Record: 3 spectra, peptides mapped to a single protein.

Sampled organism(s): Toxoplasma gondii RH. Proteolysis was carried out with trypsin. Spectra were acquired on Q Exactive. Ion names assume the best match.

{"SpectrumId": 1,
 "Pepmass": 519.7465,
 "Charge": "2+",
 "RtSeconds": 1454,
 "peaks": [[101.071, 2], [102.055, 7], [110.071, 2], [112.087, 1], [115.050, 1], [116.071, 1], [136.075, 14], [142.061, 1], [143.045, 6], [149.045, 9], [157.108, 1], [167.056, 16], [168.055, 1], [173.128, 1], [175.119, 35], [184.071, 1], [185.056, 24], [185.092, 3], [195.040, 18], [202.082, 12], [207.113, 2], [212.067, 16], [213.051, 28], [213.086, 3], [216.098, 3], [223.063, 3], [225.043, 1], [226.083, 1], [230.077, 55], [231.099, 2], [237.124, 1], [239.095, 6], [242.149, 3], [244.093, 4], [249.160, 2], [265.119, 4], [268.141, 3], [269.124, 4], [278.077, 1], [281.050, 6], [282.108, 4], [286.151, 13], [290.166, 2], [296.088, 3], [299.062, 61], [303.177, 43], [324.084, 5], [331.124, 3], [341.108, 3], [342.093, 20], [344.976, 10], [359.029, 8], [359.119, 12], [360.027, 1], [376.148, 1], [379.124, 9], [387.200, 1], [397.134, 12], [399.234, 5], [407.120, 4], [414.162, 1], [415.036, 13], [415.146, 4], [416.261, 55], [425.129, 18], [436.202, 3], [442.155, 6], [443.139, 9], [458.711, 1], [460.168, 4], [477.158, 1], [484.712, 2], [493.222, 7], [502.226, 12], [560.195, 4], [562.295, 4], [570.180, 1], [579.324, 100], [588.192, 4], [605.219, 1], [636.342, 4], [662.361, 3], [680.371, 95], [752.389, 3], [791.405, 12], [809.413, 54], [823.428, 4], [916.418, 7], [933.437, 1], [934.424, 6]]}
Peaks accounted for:
175.119 → y1 +R
303.177 → y2 +Q
416.261 → y3 +I
579.324 → y4 +Y
290.166 → y4^2
680.371 → y5 +T
809.413 → y6 +E
230.077 → b2 +DN
359.119 → b3 +E
460.168 → b4 +T
157.108 → y1-H2O
286.151 → y2-NH3
399.234 → y3-NH3
562.295 → y4-NH3
662.361 → y5-H2O
791.405 → y6-H2O
212.067 → b2-H2O
213.051 → b2-NH3
341.108 → b3-H2O
342.093 → b3-NH3
442.155 → b4-H2O
443.139 → b4-NH3
605.219 → b5-H2O
202.082 → a2
331.124 → a3
213.086 → internal ET-H2O
216.098 → internal NE-CO
226.083 → internal NE-H2O
231.099 → internal ET
237.124 → internal TY-CO
242.149 → internal IQ
244.093 → internal NE
265.119 → internal TY
101.071 → imm(Q)
102.055 → imm(E)
112.087 → imm(R-NH3)
136.075 → imm(Y)
Matches:
- DNETYIQR (prob. 99%)

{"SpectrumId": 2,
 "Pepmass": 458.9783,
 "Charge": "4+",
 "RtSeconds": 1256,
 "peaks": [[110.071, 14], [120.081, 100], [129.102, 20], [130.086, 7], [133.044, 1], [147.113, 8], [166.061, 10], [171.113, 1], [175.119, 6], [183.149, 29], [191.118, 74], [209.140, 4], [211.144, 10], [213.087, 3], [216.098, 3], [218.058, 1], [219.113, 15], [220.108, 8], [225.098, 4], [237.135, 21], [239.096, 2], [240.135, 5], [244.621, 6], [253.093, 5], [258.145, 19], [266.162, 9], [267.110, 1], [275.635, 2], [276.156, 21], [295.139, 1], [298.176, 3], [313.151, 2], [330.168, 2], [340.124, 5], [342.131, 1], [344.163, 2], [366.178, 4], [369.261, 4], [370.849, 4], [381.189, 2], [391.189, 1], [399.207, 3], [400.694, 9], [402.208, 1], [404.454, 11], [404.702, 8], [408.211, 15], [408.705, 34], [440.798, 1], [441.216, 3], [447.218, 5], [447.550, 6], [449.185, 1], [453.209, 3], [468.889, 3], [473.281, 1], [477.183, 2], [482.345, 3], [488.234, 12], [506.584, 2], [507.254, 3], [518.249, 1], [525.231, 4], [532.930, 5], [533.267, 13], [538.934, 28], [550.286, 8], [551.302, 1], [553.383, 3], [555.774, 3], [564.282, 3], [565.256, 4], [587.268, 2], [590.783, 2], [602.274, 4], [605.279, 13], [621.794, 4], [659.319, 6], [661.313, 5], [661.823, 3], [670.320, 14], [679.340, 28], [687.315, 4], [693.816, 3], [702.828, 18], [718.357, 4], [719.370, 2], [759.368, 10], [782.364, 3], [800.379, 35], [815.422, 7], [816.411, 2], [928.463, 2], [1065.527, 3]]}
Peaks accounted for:
147.113 → y1 +K
276.156 → y2 +E
391.189 → y3 +D
488.234 → y4 +P
244.621 → y4^2
602.274 → y5 +N
800.379 → y7 +PT
400.694 → y7^2
928.463 → y8 +K
1065.527 → y9 +H
533.267 → y9^2
590.783 → y10^2 +D
659.319 → y11^2 +H
702.828 → y12^2 +S
468.889 → y12^3
759.368 → y13^2 +L
506.584 → y13^3
538.934 → y14^3 +P
404.454 → y14^4
441.216 → y15^4 +F
219.113 → b2 +AF
129.102 → y1-H2O
130.086 → y1-NH3
258.145 → y2-H2O
782.364 → y7-H2O
693.816 → y12-H2O^2
191.118 → a2
183.149 → internal PL-CO
211.144 → internal PL
213.087 → internal PD
216.098 → internal TN
225.098 → internal SH
253.093 → internal HD
266.162 → internal HK
295.139 → internal PTN-H2O
298.176 → internal PLS
313.151 → internal PTN
340.124 → internal SHD
342.131 → internal PDE
381.189 → internal DHK
453.209 → internal LSHD
477.183 → internal SHDH
518.249 → internal HDHK
525.231 → internal PTNPD
110.071 → imm(H)
120.081 → imm(F)
404.702 → y14^4+i
Matches:
- AFPLSHDHKPTNPDEK (prob. 99%)

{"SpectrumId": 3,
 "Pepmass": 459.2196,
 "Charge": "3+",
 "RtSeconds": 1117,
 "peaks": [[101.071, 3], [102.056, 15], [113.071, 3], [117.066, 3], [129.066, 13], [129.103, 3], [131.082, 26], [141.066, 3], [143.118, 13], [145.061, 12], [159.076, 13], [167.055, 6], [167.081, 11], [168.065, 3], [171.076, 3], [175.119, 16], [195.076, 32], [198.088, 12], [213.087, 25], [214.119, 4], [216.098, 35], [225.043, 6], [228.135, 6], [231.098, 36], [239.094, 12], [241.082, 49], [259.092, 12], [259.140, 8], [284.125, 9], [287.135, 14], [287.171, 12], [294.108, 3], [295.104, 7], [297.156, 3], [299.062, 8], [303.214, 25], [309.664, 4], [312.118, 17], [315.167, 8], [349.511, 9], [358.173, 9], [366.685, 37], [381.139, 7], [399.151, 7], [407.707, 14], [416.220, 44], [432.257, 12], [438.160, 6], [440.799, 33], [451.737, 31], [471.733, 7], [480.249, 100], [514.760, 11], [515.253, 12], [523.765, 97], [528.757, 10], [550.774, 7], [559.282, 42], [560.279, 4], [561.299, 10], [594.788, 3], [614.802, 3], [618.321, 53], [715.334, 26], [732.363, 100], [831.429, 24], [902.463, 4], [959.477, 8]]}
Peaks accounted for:
175.119 → y1 +R
303.214 → y2 +K
432.257 → y3 +E
561.299 → y4 +E
618.321 → y5 +G
309.664 → y5^2
732.363 → y6 +N
366.685 → y6^2
831.429 → y7 +V
416.220 → y7^2
902.463 → y8 +A
451.737 → y8^2
480.249 → y9^2 +G
523.765 → y10^2 +S
349.511 → y10^3
559.282 → y11^2 +A
259.092 → b2 +EE
715.334 → y6-NH3
358.173 → y6-NH3^2
407.707 → y7-NH3^2
471.733 → y9-NH3^2
514.760 → y10-H2O^2
515.253 → y10-NH3^2
550.774 → y11-NH3^2
614.802 → y12-H2O^2
241.082 → b2-H2O
312.118 → b3-H2O
399.151 → b4-H2O
102.056 → a1
231.098 → a2
101.071 → internal GA-CO
117.066 → internal SG-CO
129.066 → internal GA
131.082 → internal AS-CO
141.066 → internal AS-H2O
145.061 → internal SG
159.076 → internal AS
198.088 → internal ASG-H2O
214.119 → internal VN
216.098 → internal ASG
228.135 → internal GAV
287.135 → internal ASGA
315.167 → internal SGAV
Matches:
- EEASGAVNGEEKR (prob. 99%)

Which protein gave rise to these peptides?
protein-serine/threonine phosphatase (BN1205_023300, B9Q4R2).

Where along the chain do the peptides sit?
DNETYIQR (186-193), EEASGAVNGEEKR (249-261), AFPLSHDHKPTNPDEK (362-377).

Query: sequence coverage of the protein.
37 of 547 residues, which is 7%.